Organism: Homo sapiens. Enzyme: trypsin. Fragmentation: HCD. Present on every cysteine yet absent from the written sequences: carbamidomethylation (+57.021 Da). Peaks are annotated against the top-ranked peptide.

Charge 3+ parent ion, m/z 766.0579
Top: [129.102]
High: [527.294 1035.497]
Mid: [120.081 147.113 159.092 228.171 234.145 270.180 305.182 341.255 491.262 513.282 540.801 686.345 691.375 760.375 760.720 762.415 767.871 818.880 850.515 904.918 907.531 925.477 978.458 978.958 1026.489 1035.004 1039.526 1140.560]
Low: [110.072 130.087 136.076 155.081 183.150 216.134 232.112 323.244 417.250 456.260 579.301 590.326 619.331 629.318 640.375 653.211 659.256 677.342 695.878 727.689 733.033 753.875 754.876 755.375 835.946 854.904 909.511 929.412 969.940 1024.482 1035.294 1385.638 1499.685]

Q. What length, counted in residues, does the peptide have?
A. The peptide has 20 residues.

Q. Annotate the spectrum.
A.
* 147.113 = y1 +K
* 234.145 = y2 +S
* 305.182 = y3 +A
* 491.262 = y4 +W
* 590.326 = y5 +V
* 691.375 = y6 +T
* 762.415 = y7 +A
* 925.477 = y8 +Y
* 1039.526 = y9 +N
* 1140.560 = y10 +T
* 1385.638 = y12 +NM
* 1499.685 = y13 +N
* 818.880 = y14^2 +H
* 904.918 = y16^2 +TA
* 978.458 = y17^2 +F
* 1035.004 = y18^2 +L
* 733.033 = y19^3 +K
* 228.171 = b2 +VK
* 341.255 = b3 +L
* 456.260 = b8^2
* 513.282 = b9^2 +N
* 629.318 = b11^2 +MT
* 686.345 = b12^2 +N
* 767.871 = b13^2 +Y
* 129.102 = y1-18
* 130.087 = y1-17
* 216.134 = y2-18
* 969.940 = y17-17^2
* 1026.489 = y18-17^2
* 323.244 = b3-18
* 677.342 = b12-18^2
* 760.375 = p-17^3
* 110.072 = H immonium
* 120.081 = F immonium
* 136.076 = Y immonium
* 159.092 = W immonium
* 978.958 = y17^2 M+1
* 1035.497 = y18^2 M+1

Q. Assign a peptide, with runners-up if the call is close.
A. VKLFTAHNNMTNYATVWASK, probability 0.99